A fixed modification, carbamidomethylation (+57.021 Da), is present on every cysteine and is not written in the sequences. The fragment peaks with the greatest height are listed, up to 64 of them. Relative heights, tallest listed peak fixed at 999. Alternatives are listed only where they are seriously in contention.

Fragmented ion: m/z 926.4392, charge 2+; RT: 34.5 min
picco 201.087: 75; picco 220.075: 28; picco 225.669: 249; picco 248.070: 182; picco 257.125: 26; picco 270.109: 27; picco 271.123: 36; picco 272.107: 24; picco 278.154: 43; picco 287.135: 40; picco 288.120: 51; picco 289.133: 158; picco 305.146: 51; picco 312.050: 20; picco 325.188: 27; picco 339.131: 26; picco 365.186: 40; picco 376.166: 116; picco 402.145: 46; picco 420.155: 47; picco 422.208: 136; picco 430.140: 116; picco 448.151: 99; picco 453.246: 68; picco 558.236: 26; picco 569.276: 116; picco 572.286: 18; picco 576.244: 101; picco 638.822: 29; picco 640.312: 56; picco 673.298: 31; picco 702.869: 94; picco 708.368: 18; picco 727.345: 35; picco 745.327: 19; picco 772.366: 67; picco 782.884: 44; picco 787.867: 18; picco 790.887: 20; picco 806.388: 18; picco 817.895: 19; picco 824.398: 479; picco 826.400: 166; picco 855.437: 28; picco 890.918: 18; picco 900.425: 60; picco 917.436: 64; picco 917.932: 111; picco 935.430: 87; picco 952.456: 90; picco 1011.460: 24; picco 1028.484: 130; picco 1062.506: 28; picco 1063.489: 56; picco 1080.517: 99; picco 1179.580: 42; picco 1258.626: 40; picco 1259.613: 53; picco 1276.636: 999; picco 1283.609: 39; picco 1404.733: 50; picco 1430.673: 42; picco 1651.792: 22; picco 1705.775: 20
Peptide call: AESCKPVQQPSAFGSMK (0.99)
Intensity explained: 89%
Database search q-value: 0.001
Source protein: Glycogen synthase kinase-3 beta (GSK3B, P49841)
Position in protein: 11-27
Organism: Homo sapiens
Observed mass: 1850.864 Da
Stretches of unproven order: none
Explained peaks:
* 1276.636 = y12
* 824.398 = y8
* 248.070 = internal SC
* 826.400 = y15^2
* 289.133 = internal CK
* 422.208 = y4
* 1028.484 = b9
* 569.276 = y5
* 430.140 = b4-H2O
* 376.166 = internal SCK
* 917.932 = p-NH3^2
* 576.244 = b5
* 448.151 = b4
* 1080.517 = y10
* 702.869 = y13^2
* 952.456 = y9
* 935.430 = y9-NH3
* 201.087 = b2
* 453.246 = internal PVQQ
* 772.366 = b7
* 917.436 = p-H2O^2
* 900.425 = b8
* 640.312 = y6
* 1063.489 = y10-NH3
* 1259.613 = y12-NH3
* 288.120 = b3
* 1404.733 = y13
* 420.155 = a4
* 782.884 = y14^2
* 278.154 = y2
* 1430.673 = b13
* 1179.580 = y11
* 1258.626 = y12-H2O
* 365.186 = y3
* 1283.609 = b12
* 727.345 = y7
* 673.298 = b6
* 638.822 = y12^2
* 1062.506 = y10-H2O
* 220.075 = internal SC-CO
* 325.188 = internal PVQ
* 270.109 = b3-H2O
* 257.125 = internal QQ
* 558.236 = b5-H2O
* 1011.460 = b9-NH3
* 1651.792 = y15
* 1705.775 = b16
* 817.895 = y15-NH3^2
* 806.388 = y8-H2O
* 787.867 = b15^2
* 890.918 = y16^2

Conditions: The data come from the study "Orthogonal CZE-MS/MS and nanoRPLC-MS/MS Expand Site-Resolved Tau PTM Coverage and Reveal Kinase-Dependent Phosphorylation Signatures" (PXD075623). The origin of the sample is Homo sapiens. Experimental condition: material: recombinant tau protein; treatment: GSK3β in vitro phosphorylation; tau isoform: 0N3R. Digestion protease: trypsin. Instrument used: Orbitrap Exploris 480. Fragmentation used: HCD.